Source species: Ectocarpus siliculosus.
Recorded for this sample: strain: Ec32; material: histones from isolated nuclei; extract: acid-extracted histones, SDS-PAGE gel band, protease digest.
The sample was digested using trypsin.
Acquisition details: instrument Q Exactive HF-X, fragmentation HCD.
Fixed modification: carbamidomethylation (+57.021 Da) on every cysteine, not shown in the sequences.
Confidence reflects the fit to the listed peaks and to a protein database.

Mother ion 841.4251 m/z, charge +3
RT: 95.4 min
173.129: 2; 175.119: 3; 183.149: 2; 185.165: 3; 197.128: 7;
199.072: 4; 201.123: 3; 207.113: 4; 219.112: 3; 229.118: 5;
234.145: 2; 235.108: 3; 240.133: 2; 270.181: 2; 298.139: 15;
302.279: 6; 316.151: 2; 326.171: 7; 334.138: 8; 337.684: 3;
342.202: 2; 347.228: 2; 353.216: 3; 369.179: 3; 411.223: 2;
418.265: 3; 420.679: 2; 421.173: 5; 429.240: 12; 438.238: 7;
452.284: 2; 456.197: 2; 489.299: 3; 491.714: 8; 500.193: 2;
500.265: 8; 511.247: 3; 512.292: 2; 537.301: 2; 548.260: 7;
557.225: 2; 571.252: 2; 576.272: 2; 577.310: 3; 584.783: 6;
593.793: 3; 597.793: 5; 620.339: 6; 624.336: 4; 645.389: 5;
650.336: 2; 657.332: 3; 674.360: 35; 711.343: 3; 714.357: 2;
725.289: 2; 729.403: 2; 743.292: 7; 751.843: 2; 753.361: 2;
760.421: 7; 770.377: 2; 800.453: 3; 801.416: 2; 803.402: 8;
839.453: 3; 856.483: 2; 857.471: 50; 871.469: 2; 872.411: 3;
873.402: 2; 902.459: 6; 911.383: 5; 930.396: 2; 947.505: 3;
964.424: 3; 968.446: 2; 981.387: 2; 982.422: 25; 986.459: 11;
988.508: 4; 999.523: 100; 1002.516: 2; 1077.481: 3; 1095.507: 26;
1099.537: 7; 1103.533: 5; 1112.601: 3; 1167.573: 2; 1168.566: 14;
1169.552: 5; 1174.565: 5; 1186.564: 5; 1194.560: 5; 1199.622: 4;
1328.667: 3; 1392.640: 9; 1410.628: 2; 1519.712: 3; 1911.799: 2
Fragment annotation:
- y1, 175.12
- y5, 577.31
- y6, 674.36
- y6²⁺, 337.68
- y7, 803.40
- y8, 902.46
- y9, 999.52
- y9²⁺, 500.27
- y10, 1112.60
- y11, 1199.62
- y12, 1328.67
- b5, 571.25
- b7, 743.29
- b9, 911.38
- b10, 982.42
- b11, 1095.51
- b12, 1194.56
- b14, 1410.63
- y6-NH3, 657.33
- b7-H2O, 725.29
- b10-H2O, 964.42
- b11-H2O, 1077.48
- b14-H2O, 1392.64
- internal SI-CO, 173.13
- internal PV, 197.13
- internal SI, 201.12
- internal VE, 229.12
- internal PAA, 240.13
- internal VES-H2O, 298.14
- internal VES, 316.15
- internal PVE, 326.17
- internal IVE, 342.20
- internal PAAI, 353.22
- internal PAAIV, 452.28
- internal PTEGD, 500.19
Top hit: WGPTEGDPAAIVESIPVEPPTGFR
Conf.: confident
Alternatives: none
Modified residues: none
Molecular formula: C115H172N28O36
Mass error: +1.8 ppm
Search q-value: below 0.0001
Protein match: non-specific serine/threonine protein kinase (Esi_0060_0082, D8LQT3)
Order taken from the database: W1-E5, G6-D7, P8-A9, P20-F23